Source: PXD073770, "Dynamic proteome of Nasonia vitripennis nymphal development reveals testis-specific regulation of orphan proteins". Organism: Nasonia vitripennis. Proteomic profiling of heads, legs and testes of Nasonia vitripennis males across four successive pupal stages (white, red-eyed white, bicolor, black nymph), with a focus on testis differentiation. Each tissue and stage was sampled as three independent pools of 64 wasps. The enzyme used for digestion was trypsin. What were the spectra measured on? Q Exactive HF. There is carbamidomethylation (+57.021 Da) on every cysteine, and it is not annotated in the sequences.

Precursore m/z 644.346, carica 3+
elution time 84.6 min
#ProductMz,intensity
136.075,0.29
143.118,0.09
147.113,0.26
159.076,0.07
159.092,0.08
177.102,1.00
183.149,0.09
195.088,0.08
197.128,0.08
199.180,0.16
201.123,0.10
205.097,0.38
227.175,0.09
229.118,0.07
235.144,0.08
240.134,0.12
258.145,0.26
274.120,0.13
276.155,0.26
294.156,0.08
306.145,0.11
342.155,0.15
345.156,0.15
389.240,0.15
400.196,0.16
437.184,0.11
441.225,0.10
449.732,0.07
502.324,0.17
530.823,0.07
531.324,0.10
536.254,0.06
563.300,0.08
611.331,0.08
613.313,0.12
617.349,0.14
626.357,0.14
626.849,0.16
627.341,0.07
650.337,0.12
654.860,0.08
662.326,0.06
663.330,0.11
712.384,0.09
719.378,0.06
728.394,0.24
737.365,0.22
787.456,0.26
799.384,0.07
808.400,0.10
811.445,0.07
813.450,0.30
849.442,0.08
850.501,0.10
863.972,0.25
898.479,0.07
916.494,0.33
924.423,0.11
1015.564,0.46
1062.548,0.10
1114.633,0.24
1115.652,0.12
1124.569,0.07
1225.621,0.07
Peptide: GFTGIFGHVVEGLDLIEK
Est. probability: 0.99
Modified residues: none
Calculated monoisotopic mass: 1930.0200 Da
Bonds covered: 14 of 17
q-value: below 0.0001
Measured neutral mass: 1930.016 Da
Order not fixed by the main ion series: G1-F2, G4-I5, G12-L13
Explained peaks: 147.113 y1, 276.155 y2, 389.240 y3, 502.324 y4, 617.349 y5, 787.456 y7, 916.494 y8, 1015.564 y9, 1114.633 y10, 626.357 y11++, 654.860 y12++, 728.394 y13++, 813.450 y15++, 863.972 y16++, 205.097 b2, 306.145 b3, 258.145 y2-H2O, 898.479 y8-H2O, 345.156 b4-H2O, 662.326 b7-H2O, 799.384 b8-H2O, 400.196 b8-H2O++, 449.732 b9-H2O++, 177.102 a2, 159.076 internal TG, 195.088 internal GH, 199.180 internal LI-CO, 201.123 internal VE-CO, 227.175 internal LI, 229.118 internal VE, 294.156 internal GHV, 342.155 internal FGH, 441.225 internal FGHV